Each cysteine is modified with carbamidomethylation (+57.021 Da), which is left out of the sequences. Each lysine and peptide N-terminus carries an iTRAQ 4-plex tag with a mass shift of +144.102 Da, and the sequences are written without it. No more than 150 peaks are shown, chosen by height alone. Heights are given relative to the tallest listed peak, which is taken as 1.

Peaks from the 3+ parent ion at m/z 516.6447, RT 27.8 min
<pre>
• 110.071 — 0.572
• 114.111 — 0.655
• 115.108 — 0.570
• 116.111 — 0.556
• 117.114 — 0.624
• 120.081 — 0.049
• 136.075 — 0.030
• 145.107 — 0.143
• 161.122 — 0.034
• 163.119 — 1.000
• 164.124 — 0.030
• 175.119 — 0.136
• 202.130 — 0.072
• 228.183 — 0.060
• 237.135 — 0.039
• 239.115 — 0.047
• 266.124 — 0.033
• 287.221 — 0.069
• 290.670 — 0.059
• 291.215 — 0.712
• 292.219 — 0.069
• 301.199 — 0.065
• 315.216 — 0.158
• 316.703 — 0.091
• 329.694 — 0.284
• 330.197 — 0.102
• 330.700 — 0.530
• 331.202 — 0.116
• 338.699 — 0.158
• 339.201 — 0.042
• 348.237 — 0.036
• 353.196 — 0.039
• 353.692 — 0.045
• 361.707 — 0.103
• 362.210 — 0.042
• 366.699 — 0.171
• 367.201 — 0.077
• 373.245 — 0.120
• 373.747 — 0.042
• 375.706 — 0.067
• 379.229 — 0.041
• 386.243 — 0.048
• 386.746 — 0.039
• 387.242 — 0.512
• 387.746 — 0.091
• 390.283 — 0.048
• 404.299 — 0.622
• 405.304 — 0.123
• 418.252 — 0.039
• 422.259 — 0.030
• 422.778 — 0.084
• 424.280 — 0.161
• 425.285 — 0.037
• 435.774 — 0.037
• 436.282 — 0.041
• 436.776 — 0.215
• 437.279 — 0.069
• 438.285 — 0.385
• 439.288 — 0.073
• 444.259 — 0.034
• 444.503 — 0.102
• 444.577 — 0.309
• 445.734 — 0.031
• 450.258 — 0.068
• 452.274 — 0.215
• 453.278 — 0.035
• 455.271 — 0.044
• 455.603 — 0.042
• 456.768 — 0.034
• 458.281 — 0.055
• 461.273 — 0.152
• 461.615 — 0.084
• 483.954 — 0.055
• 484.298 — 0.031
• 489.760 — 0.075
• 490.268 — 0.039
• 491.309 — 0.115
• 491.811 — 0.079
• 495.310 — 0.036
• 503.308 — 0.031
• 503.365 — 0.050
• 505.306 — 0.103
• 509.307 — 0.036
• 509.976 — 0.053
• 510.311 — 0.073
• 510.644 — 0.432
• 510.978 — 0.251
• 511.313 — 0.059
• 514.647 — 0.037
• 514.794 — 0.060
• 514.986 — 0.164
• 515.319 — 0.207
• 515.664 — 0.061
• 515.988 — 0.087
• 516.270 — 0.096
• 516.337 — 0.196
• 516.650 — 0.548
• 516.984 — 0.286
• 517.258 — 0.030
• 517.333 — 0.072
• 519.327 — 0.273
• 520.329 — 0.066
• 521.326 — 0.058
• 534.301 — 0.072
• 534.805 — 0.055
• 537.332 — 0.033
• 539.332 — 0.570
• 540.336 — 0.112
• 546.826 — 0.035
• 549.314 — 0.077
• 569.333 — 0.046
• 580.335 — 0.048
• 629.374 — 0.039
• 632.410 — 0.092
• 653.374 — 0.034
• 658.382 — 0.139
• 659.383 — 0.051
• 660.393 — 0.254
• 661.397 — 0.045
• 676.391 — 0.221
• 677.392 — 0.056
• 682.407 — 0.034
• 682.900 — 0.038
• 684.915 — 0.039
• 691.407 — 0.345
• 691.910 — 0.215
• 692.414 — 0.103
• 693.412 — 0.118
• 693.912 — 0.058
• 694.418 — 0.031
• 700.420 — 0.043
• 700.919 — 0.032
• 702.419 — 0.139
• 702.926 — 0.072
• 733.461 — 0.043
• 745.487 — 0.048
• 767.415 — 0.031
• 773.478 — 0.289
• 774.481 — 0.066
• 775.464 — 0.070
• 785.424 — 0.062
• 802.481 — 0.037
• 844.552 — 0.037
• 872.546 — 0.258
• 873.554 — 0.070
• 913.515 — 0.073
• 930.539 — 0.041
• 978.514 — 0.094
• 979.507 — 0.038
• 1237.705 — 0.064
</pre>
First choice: NKEIVHTFK
How sure: 99%
Modified residues: only the fixed ones | Formula: C63[13C]9H118N17[15N]3O17 | Calculated mass: 1546.9197 Da | Error: -4.8 ppm | Intensity explained: 54% | Bond coverage: 6 of 8 | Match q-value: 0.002 | Protein match: WD repeat-containing protein 36 (WDR36, Q8NI36) | Protein's organism: Homo sapiens | Neutral mass: 1546.912 Da | Residues the ladder does not order: N1-E3
Assigned peaks: 110.071 -> Imm-H | 114.111 -> reporter ion | 115.108 -> reporter ion | 116.111 -> reporter ion | 117.114 -> reporter ion | 120.081 -> Imm-F | 145.107 -> tag ion | 237.135 -> internal VH | 239.115 -> internal HT | 291.215 -> y1 | 292.219 -> y1 13C | 329.694 -> y4-H2O++ | 330.197 -> y4-H2O++ 13C | 330.700 -> b3++ | 331.202 -> b3++ 13C | 338.699 -> y4++ | 339.201 -> y4++ 13C | 379.229 -> y5-H2O++ | 387.242 -> b4++ | 387.746 -> b4++ 13C | 435.774 -> y6-H2O++ | 436.282 -> y6-H2O++ 13C | 436.776 -> b5++ | 437.279 -> b5++ 13C | 438.285 -> y2 | 439.288 -> y2 13C | 505.306 -> b6++ | 510.644 -> precursor-H2O+++ | 510.978 -> precursor-H2O+++ 13C | 511.313 -> precursor-H2O+++ 13C2 | 516.650 -> precursor+++ | 516.984 -> precursor+++ 13C | 521.326 -> y3-H2O | 539.332 -> y3 | 540.336 -> y3 13C | 546.826 -> b7-H2O++ | 658.382 -> y4-H2O | 659.383 -> y4-H2O 13C | 660.393 -> b3 | 661.397 -> b3 13C | 676.391 -> y4 | 677.392 -> y4 13C | 745.487 -> a4 | 773.478 -> b4 | 774.481 -> b4 13C | 775.464 -> y5 | 844.552 -> a5 | 872.546 -> b5 | 873.554 -> b5 13C

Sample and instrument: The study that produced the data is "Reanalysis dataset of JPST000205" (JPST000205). The sample was prepared from Homo sapiens. Quantitative proteomics comparing a metastatic clone of the colorectal cancer cell line HCT116 with its non-metastatic parent clone. Samples were iTRAQ 4-plex labelled (metastatic: 116/117. Conditions of this sample: strain: HCT116; material: cells; health: colorectal cancer; itraq mix: metastatic clone (116, 117) vs non-metastatic parent clone (114, 115). The sample was digested using trypsin. MS used: LTQ Orbitrap Velos.